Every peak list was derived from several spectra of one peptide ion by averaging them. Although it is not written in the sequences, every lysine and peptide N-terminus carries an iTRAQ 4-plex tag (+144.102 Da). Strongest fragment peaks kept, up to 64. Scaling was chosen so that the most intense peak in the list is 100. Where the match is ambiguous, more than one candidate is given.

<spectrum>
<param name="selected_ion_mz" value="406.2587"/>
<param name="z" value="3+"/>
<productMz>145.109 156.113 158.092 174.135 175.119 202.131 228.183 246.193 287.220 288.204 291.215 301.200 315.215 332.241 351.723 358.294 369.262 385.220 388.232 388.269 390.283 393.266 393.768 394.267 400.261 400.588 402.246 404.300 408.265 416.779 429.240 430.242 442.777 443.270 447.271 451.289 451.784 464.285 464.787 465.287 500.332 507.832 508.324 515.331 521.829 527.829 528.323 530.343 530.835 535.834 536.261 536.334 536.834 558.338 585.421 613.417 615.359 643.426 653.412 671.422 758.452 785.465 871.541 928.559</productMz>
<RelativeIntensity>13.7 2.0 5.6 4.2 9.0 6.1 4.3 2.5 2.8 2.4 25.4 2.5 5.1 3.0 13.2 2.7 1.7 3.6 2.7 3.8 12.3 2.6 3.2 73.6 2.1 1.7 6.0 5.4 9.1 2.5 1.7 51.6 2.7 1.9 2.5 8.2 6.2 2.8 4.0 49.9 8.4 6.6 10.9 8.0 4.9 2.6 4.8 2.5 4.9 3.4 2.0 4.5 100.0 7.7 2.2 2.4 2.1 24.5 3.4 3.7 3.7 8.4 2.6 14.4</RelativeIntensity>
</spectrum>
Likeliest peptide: GLDKLNIR (near certain, 99%)
Mods: only the fixed ones | Formula: C48[13C]6H97N15[15N]2O14 | Explained intensity: 51% | Order not shown by the fragments: none
Explained peaks: [(145.109, "intact tag"), (158.092, "y1-NH3"), (174.135, "a1"), (175.119, "y1"), (202.131, "b1"), (287.220, "a2"), (288.204, "y2"), (315.215, "b2"), (351.723, "b4(2+)"), (385.220, "y3-NH3"), (388.232, "int(DK)"), (394.267, "y5(2+)"), (400.588, "precursor-NH3(3+)"), (402.246, "y3"), (408.265, "b5(2+)"), (430.242, "b3"), (442.777, "y6-H2O(2+)"), (443.270, "y6-NH3(2+)"), (451.784, "y6(2+)"), (465.287, "b6(2+)"), (500.332, "int(KLN)"), (508.324, "y7(2+)"), (515.331, "y4"), (521.829, "b7(2+)"), (613.417, "int(KLNI)"), (615.359, "int(DKLN)")]

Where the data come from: Organism(s): Plasmodium falciparum. Fragmentation mode: HCD.